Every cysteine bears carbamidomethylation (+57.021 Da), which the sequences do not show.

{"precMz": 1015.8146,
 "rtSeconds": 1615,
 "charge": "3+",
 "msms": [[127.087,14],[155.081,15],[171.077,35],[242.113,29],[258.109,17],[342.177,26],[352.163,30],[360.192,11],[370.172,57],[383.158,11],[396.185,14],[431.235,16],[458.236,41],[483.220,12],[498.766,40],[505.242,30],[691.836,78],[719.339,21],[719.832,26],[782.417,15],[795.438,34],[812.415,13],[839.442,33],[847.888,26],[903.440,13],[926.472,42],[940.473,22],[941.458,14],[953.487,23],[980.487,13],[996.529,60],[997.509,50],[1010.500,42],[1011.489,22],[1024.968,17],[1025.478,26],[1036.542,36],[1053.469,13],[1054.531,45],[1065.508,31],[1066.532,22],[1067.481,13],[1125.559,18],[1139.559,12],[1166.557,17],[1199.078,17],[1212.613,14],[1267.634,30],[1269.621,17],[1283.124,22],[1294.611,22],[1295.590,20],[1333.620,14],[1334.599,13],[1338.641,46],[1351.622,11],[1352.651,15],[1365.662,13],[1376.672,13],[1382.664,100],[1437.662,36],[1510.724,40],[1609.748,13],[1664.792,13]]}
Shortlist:
1. GPSGAP(ox)GPDGNKGEAGAVGAP(ox)GSAGASGPGGLPGER [35%]
Identified fragments: {"a2": 127.087, "b2": 155.081, "int. P(ox)G": 171.077, "b3": 242.113, "int. GEA": 258.109, "a5": 342.177, "b5-18": 352.163, "b5": 370.172, "int. P(ox)GPD": 383.158, "y4": 458.236, "b6": 483.220, "y16^2": 691.836, "y8": 782.417, "y9": 839.442, "y10": 926.472, "y11-17": 980.487, "y11": 997.509, "b25^2": 1024.968, "b25^2 iso1": 1025.478, "y12": 1054.531, "y13": 1125.559, "y15": 1269.621, "b32^2": 1294.611, "y31^2": 1338.641, "y16": 1382.664, "y34-17^2": 1437.662, "y18": 1510.724}

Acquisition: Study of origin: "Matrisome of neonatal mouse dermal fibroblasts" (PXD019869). Sample from Mus musculus. The study compares the protein composition of extracellular matrices deposited in vitro by neonatal mouse dermal fibroblasts from wild-type, Spag17 heterozygous and Spag17 knockout mice. Cell-derived matrices were decellularized and analysed by label-free LC-MS/MS proteomics. Conditions of this sample: material: extracellular matrix deposited by neonatal dermal fibroblasts; genotype: wild type; extract: decellularized matrix, urea solubilized, deglycosylated, Lys-C/trypsin digest. enzyme=trypsin. MS/MS acquired on LTQ Orbitrap Velos.